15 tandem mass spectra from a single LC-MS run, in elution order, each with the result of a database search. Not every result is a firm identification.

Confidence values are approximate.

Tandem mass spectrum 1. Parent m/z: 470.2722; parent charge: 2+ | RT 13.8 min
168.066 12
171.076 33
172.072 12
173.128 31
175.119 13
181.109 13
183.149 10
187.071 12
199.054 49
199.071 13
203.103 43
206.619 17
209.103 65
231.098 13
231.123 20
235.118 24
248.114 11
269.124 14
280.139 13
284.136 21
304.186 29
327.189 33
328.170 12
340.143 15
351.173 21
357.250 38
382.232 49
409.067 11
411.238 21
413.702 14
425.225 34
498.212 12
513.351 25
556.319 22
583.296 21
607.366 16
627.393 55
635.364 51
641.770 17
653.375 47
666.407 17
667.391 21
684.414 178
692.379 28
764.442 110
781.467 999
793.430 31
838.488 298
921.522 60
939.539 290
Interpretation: no confident match

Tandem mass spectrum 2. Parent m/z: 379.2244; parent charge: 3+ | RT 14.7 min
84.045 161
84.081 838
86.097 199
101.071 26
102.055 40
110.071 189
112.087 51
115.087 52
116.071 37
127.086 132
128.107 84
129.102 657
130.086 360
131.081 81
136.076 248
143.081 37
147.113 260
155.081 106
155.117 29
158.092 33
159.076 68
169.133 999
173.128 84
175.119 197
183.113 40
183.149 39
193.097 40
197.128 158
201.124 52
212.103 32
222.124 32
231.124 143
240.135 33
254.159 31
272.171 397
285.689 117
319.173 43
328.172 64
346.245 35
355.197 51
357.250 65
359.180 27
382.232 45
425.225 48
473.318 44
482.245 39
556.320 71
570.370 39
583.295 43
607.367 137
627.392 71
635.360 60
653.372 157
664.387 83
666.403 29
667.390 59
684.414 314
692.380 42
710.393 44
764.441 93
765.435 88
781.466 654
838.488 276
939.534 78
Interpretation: PVTGPGNRPLK (probable, 90%)
Theoretical neutral mass: 1134.6509 Da | Stretches of unproven order: P1-V2, N7-R8, P9-L10
Labelled peaks:
  147.113 y(1)
  357.250 y(3)
  627.392 y(5)
  684.414 y(6)
  781.466 y(7)
  838.488 y(8)
  939.534 y(9)
  197.128 b(2)
  355.197 b(4)
  129.102 y(1)-H2O
  130.086 y(1)-NH3
  667.390 y(6)-NH3
  764.441 y(7)-NH3
  169.133 a(2)
  127.086 GP-CO internal
  131.081 TG-CO internal
  155.081 GP internal
  159.076 TG internal
  173.128 VT-CO internal
  183.113 VT-H2O internal
  201.124 VT internal
  212.103 GPG internal
  254.159 RP internal
  328.172 GNR internal
  425.225 PGNR internal
  635.360 PGNRPL internal
  84.081 Imm-K-NH3
  86.097 Imm-L/I
  112.087 Imm-R-NH3

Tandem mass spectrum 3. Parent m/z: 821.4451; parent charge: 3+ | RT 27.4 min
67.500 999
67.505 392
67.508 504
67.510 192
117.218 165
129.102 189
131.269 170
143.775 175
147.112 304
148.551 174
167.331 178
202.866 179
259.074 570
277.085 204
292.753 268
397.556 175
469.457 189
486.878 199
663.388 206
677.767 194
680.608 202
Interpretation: no reliable match

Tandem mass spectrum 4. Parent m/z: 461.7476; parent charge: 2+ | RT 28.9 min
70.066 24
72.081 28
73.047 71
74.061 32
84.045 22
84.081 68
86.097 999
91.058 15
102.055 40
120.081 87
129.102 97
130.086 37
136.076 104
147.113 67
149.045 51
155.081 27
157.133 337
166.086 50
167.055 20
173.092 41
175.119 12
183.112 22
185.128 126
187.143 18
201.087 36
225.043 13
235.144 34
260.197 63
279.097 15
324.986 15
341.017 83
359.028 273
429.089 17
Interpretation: unidentified

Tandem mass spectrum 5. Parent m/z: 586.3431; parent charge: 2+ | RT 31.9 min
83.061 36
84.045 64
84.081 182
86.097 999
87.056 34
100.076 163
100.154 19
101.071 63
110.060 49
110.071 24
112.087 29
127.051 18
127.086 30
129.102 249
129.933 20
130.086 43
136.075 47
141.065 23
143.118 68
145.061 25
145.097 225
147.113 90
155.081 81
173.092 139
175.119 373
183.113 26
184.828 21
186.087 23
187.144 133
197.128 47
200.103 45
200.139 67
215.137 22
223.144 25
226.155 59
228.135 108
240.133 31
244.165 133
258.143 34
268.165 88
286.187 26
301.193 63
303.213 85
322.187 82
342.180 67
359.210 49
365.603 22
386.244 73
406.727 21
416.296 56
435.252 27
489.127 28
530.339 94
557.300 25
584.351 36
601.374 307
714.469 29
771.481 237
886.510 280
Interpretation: LTGADIANKIR (possible, 55%); LTAGDIANKIR (unlikely, 15%)
Labelled peaks (first sequence):
  175.119 y(1)
  416.296 y(3)
  530.339 y(4)
  601.374 y(5)
  301.193 y(5)^2
  714.469 y(6)
  215.137 b(2)
  584.351 y(5)-NH3
  197.128 b(2)-H2O
  187.144 a(2)
  244.165 a(3)
  186.087 AN internal
  84.081 Imm-K-NH3
  86.097 Imm-L/I
  87.056 Imm-N
  112.087 Imm-R-NH3

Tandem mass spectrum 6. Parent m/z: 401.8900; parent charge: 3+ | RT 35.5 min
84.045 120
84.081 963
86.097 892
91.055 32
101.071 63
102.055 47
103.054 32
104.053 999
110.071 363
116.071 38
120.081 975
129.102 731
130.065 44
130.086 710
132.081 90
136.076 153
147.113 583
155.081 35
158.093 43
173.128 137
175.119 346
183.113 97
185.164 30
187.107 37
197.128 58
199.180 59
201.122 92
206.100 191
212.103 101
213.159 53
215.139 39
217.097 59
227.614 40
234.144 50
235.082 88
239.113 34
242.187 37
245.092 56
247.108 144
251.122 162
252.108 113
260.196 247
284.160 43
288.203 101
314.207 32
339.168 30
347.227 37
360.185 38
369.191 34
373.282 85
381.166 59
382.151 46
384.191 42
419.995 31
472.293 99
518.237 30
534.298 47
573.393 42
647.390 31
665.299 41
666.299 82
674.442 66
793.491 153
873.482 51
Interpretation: MFNHTTVLLK (probable, 85%)
Theoretical neutral mass: 1202.6482 Da | Species: Priestia megaterium | Stretches of unproven order: M1-H4, T6-V7
Labelled peaks:
  147.113 y(1)
  260.196 y(2)
  373.282 y(3)
  573.393 y(5)
  674.442 y(6)
  129.102 y(1)-H2O
  130.086 y(1)-NH3
  242.187 y(2)-H2O
  793.491 y(7)-H2O
  251.122 a(2)
  173.128 TV-CO internal
  183.113 TV-H2O internal
  185.164 VL-CO internal
  201.122 TV internal
  213.159 VL internal
  239.113 HT internal
  252.108 NH internal
  314.207 TVL internal
  84.081 Imm-K-NH3
  86.097 Imm-L/I
  104.053 Imm-M
  110.071 Imm-H
  120.081 Imm-F

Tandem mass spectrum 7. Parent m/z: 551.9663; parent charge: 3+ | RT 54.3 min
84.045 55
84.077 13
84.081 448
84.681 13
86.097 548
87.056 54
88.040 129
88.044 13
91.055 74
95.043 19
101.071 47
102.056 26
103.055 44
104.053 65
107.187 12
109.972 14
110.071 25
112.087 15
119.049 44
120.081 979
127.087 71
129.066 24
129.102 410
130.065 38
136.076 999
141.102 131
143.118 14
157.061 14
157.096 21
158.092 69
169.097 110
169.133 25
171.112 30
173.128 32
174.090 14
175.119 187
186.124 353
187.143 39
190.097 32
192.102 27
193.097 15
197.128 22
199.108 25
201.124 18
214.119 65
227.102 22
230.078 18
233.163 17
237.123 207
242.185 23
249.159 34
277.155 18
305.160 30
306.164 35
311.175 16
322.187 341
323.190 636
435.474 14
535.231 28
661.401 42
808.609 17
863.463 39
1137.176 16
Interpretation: unidentified

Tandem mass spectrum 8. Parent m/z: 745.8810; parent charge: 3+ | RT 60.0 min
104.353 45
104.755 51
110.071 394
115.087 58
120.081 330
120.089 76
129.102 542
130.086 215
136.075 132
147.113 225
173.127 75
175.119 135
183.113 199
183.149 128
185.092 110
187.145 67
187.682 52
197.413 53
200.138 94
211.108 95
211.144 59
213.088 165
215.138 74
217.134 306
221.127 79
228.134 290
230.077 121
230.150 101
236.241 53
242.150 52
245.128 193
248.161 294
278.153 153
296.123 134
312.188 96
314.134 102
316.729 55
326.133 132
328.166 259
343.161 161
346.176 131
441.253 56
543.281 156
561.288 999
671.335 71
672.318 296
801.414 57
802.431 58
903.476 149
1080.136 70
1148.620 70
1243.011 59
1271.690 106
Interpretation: not identified
A peptide near this m/z would explain some peaks: INDPFTIQPSETK (2+), giving y(1) 147.113, b(2) 228.134, y(2) 248.161, b(3) 343.161, y(5) 561.288, b(7) 801.414, y(7) 802.431, y(8) 903.476

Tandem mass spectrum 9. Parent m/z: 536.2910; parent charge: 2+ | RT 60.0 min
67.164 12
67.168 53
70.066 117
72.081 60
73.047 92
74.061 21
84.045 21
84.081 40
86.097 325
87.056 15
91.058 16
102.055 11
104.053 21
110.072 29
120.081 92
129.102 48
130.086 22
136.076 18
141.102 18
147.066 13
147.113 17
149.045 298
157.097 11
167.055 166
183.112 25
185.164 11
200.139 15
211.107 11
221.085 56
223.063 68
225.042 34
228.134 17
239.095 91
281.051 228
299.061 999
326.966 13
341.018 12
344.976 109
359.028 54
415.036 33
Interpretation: unknown

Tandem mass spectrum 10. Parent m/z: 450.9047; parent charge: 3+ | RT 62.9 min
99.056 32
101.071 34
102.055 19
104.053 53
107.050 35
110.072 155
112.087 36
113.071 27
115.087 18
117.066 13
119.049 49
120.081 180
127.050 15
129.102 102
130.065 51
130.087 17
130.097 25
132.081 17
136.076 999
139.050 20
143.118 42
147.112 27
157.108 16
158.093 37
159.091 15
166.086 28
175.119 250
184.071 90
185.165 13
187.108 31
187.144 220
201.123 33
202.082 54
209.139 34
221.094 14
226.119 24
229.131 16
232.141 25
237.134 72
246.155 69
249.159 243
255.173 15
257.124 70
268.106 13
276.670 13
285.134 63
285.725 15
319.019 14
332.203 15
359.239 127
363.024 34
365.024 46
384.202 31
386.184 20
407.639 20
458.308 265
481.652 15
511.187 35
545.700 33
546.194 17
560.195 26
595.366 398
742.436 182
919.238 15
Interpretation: LYGSGMFHVLAR (probable, 95%)
Theoretical neutral mass: 1349.6914 Da | Species: Priestia megaterium | Stretches of unproven order: L1-M6
Labelled peaks:
  175.119 y(1)
  246.155 y(2)
  359.239 y(3)
  458.308 y(4)
  595.366 y(5)
  742.436 y(6)
  157.108 y(1)-H2O
  158.093 y(1)-NH3
  229.131 y(2)-NH3
  249.159 a(2)
  184.071 GSG-H2O internal
  202.082 GSG internal
  209.139 HV-CO internal
  237.134 HV internal
  285.134 FH internal
  384.202 FHV internal
  104.053 Imm-M
  110.072 Imm-H
  112.087 Imm-R-NH3
  120.081 Imm-F
  136.076 Imm-Y

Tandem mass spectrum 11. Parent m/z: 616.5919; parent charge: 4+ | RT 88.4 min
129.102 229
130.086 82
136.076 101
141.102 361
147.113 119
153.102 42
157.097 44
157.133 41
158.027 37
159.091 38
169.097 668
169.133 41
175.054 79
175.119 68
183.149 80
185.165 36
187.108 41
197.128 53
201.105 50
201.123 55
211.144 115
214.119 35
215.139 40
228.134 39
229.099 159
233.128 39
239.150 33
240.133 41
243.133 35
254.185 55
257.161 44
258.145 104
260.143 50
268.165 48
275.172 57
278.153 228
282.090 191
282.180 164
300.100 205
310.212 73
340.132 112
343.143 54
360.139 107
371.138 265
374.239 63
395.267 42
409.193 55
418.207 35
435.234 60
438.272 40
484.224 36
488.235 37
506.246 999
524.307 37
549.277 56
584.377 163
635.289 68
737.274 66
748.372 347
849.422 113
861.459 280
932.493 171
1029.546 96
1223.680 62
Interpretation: no peptide assigned

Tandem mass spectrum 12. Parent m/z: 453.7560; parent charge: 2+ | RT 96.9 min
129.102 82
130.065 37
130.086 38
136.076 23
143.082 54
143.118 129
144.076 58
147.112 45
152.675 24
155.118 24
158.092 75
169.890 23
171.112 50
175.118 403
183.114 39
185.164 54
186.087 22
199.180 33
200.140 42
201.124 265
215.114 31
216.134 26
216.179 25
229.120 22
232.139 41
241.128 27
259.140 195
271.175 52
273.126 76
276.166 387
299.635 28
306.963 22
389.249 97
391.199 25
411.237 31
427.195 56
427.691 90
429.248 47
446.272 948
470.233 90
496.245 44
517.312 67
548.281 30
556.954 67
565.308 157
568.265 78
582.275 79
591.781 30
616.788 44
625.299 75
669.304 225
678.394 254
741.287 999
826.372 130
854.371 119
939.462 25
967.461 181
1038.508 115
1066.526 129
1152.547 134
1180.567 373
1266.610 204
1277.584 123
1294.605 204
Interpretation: not identified

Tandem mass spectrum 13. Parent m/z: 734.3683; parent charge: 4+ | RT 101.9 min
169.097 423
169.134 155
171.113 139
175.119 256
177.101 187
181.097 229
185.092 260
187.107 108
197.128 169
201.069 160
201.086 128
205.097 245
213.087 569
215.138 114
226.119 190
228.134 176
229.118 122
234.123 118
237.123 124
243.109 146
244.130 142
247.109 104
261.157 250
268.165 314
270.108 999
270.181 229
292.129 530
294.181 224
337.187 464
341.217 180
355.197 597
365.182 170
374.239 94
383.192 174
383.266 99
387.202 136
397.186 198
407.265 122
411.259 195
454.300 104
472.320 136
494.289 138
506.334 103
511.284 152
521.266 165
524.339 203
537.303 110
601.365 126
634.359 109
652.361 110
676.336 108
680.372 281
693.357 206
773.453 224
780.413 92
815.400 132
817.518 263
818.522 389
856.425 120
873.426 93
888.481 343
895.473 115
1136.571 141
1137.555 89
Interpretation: GLPAVVFQHEIDHLDGIMFYDYINK (probable, 85%)
Theoretical neutral mass: 2933.4422 Da | Species: Priestia megaterium | Stretches of unproven order: G1-L2, A4-F19, Y20-D21, N24-K25
Labelled peaks:
  261.157 y(2)
  374.239 y(3)
  537.303 y(4)
  815.400 y(6)
  171.113 b(2)
  268.165 b(3)
  244.130 y(2)-NH3
  856.425 b(16)-NH3^2

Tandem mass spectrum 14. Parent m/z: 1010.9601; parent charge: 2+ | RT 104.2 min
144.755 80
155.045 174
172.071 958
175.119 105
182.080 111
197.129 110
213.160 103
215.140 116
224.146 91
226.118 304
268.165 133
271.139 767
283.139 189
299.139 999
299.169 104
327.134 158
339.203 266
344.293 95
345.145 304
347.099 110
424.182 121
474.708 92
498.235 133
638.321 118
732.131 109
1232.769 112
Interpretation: GNVLMTGPANVICDGAYYY (possible, 60%)
Labelled peaks:
  182.080 y(1)
  345.145 y(2)
  172.071 b(2)
  271.139 b(3)
  327.134 y(2)-H2O
  155.045 b(2)-NH3
  498.235 b(5)-NH3
  213.160 VL internal
  226.118 GPA internal
  283.139 PAN internal
  347.099 CDGA internal

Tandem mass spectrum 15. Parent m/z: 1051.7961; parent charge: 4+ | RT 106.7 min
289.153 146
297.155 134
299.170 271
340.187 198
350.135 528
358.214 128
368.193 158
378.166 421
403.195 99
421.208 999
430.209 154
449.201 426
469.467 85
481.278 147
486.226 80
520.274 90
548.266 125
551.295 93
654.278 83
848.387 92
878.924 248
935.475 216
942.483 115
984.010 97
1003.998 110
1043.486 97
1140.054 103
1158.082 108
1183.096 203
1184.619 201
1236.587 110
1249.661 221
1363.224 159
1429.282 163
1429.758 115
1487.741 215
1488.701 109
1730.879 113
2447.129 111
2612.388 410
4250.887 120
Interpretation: VADYVTDSSINALMIILAQQEVVHNHSYSYVLSSLVPK (possible, 60%)
Labelled peaks:
  1730.879 y(15)
  1249.661 y(22)^2
  449.201 b(4)
  548.266 b(5)
  1236.587 b(12)
  1363.224 b(25)^2
  1184.619 y(21)-NH3^2
  421.208 a(4)
  520.274 a(5)

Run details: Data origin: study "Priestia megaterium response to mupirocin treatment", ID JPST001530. In terms of species, the sample is from Priestia megaterium NBRC 15308 = ATCC 14581. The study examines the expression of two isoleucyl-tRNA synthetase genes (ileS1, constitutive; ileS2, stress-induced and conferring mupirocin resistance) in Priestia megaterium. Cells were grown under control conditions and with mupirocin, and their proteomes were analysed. Sample details: strain: NBRC 15308 (ATCC 14581). Protease used: trypsin. Analysis was carried out on Q Exactive.